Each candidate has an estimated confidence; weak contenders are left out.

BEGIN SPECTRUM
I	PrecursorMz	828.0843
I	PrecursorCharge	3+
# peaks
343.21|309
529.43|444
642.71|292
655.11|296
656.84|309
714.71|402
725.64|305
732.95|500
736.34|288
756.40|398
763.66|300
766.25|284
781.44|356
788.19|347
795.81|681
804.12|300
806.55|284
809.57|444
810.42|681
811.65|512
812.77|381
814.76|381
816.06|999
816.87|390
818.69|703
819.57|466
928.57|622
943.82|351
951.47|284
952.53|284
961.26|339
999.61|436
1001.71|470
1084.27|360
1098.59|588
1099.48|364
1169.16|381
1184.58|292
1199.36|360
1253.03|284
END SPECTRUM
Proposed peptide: NM(ox)SPVVVDTTNPLFTSTTTVDVK
Confidence in the match: 0.90
PTMs: oxidation on M2 | Calculated mass: 2481.2309 Da | Bonds covered: 5 of 22 | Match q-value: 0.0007 | Observed mass: 2481.231 Da | Order not fixed by the main ion series: M2-N11, P12-L13, T15-S16, T17-K23
Peak assignments: 763.66 = y(7), 951.47 = y(9), 1098.59 = y(10), 655.11 = y(12)++, 1184.58 = y(22)++, 766.25 = b(14)++, 952.53 = b(18)-H2O++, 1099.48 = y(10) 13C

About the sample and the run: The study covers Bathymodiolus thermophilus and Bathymodiolus azoricus. Conditions of this sample: material: gill tissue. Proteolytic enzyme: trypsin. Low-resolution MS/MS; allow 0.5 m/z on fragment masses.